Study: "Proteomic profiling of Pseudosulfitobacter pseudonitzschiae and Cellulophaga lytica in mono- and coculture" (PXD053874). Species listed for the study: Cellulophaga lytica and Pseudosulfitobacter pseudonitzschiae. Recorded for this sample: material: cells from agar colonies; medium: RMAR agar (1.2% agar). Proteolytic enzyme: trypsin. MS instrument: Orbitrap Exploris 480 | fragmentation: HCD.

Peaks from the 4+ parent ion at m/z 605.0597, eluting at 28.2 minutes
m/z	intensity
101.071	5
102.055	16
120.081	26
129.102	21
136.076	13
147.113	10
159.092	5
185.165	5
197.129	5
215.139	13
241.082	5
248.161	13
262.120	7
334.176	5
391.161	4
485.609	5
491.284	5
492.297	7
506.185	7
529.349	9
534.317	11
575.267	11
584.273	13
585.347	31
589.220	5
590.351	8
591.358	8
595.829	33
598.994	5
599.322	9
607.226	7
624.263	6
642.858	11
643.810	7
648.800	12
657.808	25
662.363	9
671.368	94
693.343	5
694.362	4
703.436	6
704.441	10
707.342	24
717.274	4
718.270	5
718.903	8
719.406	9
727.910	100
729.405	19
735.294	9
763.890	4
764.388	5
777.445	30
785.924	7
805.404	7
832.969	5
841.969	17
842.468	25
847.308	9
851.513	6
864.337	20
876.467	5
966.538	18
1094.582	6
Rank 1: FNEDTQEVIGDWGPRPSKLTK
Certainty: high
Mods: none
Calculated mass: 2416.2023 Da
Bonds covered: 11 of 20
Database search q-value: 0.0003
Protein's organism: Cellulophaga lytica
Peptide ends: one end was not made by the enzyme
Order not fixed by the main ion series: F1-N2, T5-Q6, W12-L19
Matched peaks: 727.910 y13(2+) | 671.368 y12(2+) | 585.347 y10(2+) | 777.445 y14(2+) | 120.081 immonium F | 842.468 y15(2+) iso1 | 129.102 y1-H2O | 864.337 b7 | 841.969 y15(2+) | 102.055 immonium E | 215.139 int. LT | 248.161 y2 | 642.858 y11(2+) | 147.113 y1 | 735.294 b6 | 847.308 b7-NH3 | 662.363 y12-H2O(2+) | 719.406 y13-H2O(2+) iso1 | 718.903 y13-H2O(2+) | 506.185 b4 | 262.120 b2 | 832.969 y15-H2O(2+) | 718.270 b6-NH3 | 159.092 immonium W | 197.129 int. LT-H2O | 101.071 immonium Q | 589.220 b5-H2O | 485.609 y13(3+) | 391.161 b3